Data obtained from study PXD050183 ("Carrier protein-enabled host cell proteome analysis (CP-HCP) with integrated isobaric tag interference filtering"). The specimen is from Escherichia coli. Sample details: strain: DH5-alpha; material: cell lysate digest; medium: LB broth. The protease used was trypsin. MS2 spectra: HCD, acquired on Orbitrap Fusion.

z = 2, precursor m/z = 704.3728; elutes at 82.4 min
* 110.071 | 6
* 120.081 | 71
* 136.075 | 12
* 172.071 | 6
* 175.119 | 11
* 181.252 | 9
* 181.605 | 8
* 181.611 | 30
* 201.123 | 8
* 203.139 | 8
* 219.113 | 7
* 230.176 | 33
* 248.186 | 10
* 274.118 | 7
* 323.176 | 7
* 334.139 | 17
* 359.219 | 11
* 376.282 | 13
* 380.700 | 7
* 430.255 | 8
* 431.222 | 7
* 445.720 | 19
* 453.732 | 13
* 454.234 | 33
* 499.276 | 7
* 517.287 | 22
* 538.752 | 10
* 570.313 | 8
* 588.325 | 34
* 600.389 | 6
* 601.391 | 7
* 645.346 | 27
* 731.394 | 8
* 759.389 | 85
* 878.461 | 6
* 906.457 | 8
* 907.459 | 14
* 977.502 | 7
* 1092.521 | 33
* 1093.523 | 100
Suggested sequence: (+229.16)-EASAGNFADLLA (confidence 99%)
Theoretical neutral mass: 1406.7244 Da | Precursor error: +4.7 ppm | Explained intensity: 48% | Backbone bonds with an ion: 10 of 11 | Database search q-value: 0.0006 | Taxon: Escherichia coli | Measured neutral mass: 1406.731 Da | Cleavage: one end was not made by the enzyme | Residues whose order the peaks leave open: L11-A12
Annotation: b6+ 759.389, imm F 120.081, b4+ 588.325, b9+ 1092.521, b5+ 645.346, b3+ 517.287, b1+ 359.219, b2+ 430.255, b7+ 906.457, y2+ 203.139, b4-H2O+ 570.313, a6+ 731.394, b8+ 977.502, internal-FA 219.113, b3-H2O+ 499.276, internal-GN 172.071, a7+ 878.461